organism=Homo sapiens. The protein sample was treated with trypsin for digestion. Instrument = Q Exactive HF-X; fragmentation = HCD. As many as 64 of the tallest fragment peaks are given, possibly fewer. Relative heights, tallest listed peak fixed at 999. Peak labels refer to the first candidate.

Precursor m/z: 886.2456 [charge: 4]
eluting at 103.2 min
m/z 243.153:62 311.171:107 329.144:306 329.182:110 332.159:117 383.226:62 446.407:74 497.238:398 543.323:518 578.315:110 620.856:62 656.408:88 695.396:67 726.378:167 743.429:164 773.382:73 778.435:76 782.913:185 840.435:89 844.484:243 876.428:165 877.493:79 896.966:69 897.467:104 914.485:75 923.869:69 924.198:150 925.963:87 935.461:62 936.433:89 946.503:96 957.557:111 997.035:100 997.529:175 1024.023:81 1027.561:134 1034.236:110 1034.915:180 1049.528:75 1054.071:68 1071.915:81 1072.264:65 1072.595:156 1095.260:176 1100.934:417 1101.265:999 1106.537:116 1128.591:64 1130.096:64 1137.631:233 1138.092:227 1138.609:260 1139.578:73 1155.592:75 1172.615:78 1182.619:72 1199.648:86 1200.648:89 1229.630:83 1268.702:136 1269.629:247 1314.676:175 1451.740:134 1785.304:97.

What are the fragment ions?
{"y6+": 656.408, "y7+": 743.429, "y8+": 844.484, "y9+": 957.557, "y11+": 1199.648, "y12+": 1314.676, "y13+": 1451.740, "y13++": 726.378, "y14++": 782.913, "y15++": 840.435, "y16++": 896.966, "y17++": 946.503, "y18++": 997.035, "y21++": 1137.631, "y25+++": 923.869, "y28+++": 1034.236, "y29+++": 1071.915, "y30+++": 1100.934, "b3+": 329.182, "b5+": 543.323, "b7+": 773.382, "b10++": 578.315, "b11+": 1268.702, "y11-NH3+": 1182.619, "y21-H2O++": 1128.591, "b3-H2O+": 311.171, "b10-NH3+": 1138.609, "int. PALT": 383.226, "y16++ isotope": 897.467, "y25+++ isotope": 924.198, "y18++ isotope": 997.529, "y30+++ isotope": 1101.265, "y11+ isotope": 1200.648}

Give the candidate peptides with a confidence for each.
LQSLTDDLRLLPALTVLDIHDNQLTSLPSAIR (high)

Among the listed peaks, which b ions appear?
b3, b5, b7, b10 and b11.

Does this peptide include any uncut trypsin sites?
Missed cleavages: 1; C-terminal to R9.

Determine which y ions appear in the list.
y6, y7, y8, y9, y11, y12, y13, y14, y15, y16, y17, y18, y21, y25, y28, y29 and y30.